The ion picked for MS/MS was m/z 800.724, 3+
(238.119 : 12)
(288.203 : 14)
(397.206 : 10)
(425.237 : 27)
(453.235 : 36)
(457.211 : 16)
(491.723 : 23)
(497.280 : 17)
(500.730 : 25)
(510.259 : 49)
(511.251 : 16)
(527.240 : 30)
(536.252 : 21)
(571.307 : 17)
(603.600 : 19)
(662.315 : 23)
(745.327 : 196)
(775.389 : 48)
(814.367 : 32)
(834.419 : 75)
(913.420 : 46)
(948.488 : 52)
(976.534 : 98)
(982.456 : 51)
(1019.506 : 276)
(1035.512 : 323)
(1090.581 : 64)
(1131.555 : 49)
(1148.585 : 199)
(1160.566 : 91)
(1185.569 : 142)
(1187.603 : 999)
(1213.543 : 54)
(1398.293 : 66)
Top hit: MRDEAAAPASAAAPAPFLTEEQR (confidence 90%)
Modified residues: none; Source protein: MI domain-containing protein (CHLRE_09g415800v5, A0A2K3DG12); Position in protein: 1-23; Protein's organism: Chlamydomonas reinhardtii; Measured neutral mass: 2399.150 Da; Order not shown by the fragments: M1-A7, P8-A9, P14-A15, P16-F17, T19-R23
Interpreted peaks: 457.211 is b9²⁺; 491.723 is b10-H2O²⁺; 500.730 is b10²⁺; 510.259 is y8²⁺; 527.240 is b11-H2O²⁺; 536.252 is b11²⁺; 662.315 is y5; 745.327 is b7; 775.389 is y6; 913.420 is b9; 982.456 is b10-H2O; 1019.506 is y8; 1185.569 is a13; 1187.603 is y10; 1213.543 is b13

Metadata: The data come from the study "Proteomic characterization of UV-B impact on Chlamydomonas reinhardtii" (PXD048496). Origin (species): Chlamydomonas reinhardtii. The sample: material: cells, membrane-enriched pellet; treatment: UV-B; time: 16 h; medium: High Salt Medium. Proteolysis was carried out with trypsin. Which instrument? Q Exactive HF.